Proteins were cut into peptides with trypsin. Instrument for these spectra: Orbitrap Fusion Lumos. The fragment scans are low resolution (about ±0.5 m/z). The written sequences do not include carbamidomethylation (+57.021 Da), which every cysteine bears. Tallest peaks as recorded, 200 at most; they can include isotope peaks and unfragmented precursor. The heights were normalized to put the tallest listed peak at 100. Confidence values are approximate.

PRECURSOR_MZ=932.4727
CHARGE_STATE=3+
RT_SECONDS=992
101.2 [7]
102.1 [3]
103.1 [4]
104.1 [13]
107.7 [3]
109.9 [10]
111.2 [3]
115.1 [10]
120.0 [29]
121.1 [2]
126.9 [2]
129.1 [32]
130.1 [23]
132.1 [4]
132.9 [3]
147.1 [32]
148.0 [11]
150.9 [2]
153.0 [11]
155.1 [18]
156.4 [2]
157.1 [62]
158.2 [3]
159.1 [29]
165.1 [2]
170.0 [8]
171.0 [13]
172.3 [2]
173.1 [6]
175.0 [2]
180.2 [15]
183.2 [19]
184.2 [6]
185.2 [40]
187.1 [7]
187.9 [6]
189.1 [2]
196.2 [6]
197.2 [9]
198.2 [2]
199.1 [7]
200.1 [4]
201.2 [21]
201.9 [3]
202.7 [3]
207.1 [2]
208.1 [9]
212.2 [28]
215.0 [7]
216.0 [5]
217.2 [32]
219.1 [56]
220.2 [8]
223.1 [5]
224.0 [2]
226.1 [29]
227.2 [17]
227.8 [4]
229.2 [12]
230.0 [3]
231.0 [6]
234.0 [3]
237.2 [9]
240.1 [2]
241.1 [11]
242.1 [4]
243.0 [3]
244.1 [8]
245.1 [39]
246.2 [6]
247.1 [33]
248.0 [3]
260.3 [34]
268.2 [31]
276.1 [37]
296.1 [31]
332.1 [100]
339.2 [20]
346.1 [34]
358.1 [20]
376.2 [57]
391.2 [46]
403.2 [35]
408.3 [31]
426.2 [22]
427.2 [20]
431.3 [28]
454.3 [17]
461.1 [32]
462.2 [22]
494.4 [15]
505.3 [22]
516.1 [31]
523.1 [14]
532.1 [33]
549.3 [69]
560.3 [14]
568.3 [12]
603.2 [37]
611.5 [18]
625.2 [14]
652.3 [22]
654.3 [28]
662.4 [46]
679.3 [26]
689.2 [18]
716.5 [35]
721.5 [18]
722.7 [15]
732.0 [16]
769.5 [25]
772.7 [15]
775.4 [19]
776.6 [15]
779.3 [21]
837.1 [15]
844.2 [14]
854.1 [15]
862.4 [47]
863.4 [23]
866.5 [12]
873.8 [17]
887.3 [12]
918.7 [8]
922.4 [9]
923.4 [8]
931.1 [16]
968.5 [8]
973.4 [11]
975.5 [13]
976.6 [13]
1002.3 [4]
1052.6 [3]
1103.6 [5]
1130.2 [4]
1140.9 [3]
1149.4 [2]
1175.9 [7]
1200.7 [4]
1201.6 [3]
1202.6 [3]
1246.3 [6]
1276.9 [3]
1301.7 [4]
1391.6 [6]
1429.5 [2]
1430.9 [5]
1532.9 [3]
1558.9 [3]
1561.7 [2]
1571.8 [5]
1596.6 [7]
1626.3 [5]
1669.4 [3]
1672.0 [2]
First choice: ALM(+15.99)VEWTDEFKNDPQLSLISAMIK (near certain)
PTMs: oxidation on M3 | Elemental formula: C125H199N29O39S2 | Error: +1.5 ppm
Ions assigned: 147.1 -> y1; 260.3 -> y2; 391.2 -> y3; 196.2 -> y3++; 462.2 -> y4; 549.3 -> y5; 662.4 -> y6; 775.4 -> y7; 862.4 -> y8; 1103.6 -> y10; 1200.7 -> y11; 779.3 -> y14++; 185.2 -> b2; 332.1 -> b3; 431.3 -> b4; 560.3 -> b5; 129.1 -> y1-H2O; 732.0 -> b12-H2O++; 157.1 -> a2; 403.2 -> a4; 975.5 -> y9 or y17++; 104.1 -> immonium M; 120.0 -> immonium F; 159.1 -> immonium W; 863.4 -> y8 iso1; 1201.6 -> y11 iso1